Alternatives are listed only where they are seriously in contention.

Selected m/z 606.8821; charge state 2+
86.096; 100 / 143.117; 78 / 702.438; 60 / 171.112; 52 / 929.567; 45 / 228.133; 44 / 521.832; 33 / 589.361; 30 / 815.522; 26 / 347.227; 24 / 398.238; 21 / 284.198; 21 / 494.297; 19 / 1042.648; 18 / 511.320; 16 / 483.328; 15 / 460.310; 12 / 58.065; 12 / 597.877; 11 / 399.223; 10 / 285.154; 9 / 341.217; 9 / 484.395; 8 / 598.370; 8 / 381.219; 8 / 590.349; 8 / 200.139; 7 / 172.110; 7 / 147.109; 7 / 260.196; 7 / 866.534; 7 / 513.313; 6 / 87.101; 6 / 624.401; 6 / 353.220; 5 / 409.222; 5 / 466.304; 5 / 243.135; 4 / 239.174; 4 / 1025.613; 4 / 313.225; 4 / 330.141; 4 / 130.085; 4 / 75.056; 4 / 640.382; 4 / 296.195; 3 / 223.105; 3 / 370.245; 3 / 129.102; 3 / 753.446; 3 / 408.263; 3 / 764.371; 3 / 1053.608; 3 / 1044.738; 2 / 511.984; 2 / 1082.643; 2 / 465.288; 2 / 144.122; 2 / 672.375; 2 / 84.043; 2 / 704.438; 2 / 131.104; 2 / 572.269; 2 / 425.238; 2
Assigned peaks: 84.043 immonium E-H2O, 86.096 immonium L/I, 87.101 immonium L/I isotope, 129.102 y1-H2O, 130.085 y1-NH3, 143.117 a2, 144.122 a2 isotope, 171.112 b2, 200.139 internal LN-CO, 228.133 internal LN, 243.135 internal LE, 260.196 y2, 284.198 b3, 341.217 internal ILN, 347.227 y3, 370.245 a4, 381.219 b4-NH3, 398.238 b4, 408.263 y7 2+, 460.310 y4, 465.288 y8 2+, 483.328 a5, 494.297 b5-NH3, 511.320 b5, 513.313 y9-NH3 2+, 521.832 y9 2+, 589.361 y5, 597.877 prec-H2O 2+, 598.370 prec-NH3 2+, 624.401 b6, 702.438 y6, 753.446 b7, 815.522 y7, 866.534 b8, 929.567 y8, 1025.613 y9-NH3, 1042.648 y9
Candidate: GILNILELSLK
Estimated confidence: 0.99
Mods: none
Elemental formula: C56H101N13O16
Theoretical neutral mass: 1211.7489 Da
Precursor error: +0.6 ppm
Backbone bonds with an ion: 8 of 10
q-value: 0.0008
Neutral mass: 1211.750 Da

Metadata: Digest: trypsin. Ions fragmented via CID.